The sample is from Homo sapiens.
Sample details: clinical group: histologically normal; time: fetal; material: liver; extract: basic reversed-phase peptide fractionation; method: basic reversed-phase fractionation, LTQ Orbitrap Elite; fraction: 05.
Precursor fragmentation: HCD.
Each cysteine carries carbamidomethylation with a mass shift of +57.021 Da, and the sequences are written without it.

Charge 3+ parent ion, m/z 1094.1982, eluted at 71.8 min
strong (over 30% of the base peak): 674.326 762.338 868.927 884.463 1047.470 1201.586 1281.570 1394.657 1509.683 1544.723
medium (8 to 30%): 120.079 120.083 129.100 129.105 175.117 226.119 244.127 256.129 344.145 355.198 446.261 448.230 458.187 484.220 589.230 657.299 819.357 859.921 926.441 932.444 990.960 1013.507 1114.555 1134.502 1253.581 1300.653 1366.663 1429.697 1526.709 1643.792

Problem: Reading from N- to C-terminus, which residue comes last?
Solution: Arginine, i.e. R.

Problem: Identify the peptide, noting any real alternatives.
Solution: SRTSNTDGIDSFLDKVDEVSTEPIPESWR
Match probability: 99%

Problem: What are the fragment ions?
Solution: {"immonium F": 120.08, "y1": 175.12, "internal-DK": 244.13, "internal-VDE": 344.15, "y3": 448.23, "y5-NH3": 657.30, "y5": 674.33, "b7": 762.34, "b8": 819.36, "b16-H2O++": 859.92, "b16++": 868.93, "y7": 884.46, "b17++": 926.44, "b9": 932.44, "b18++": 990.96, "y8": 1013.51, "b10": 1047.47, "y9": 1114.56, "b11": 1134.50, "y10": 1201.59, "a12": 1253.58, "b12": 1281.57, "y11": 1300.65, "a13": 1366.66, "b13": 1394.66, "y12": 1429.70, "b14": 1509.68, "y13-H2O": 1526.71, "y13": 1544.72, "y14": 1643.79}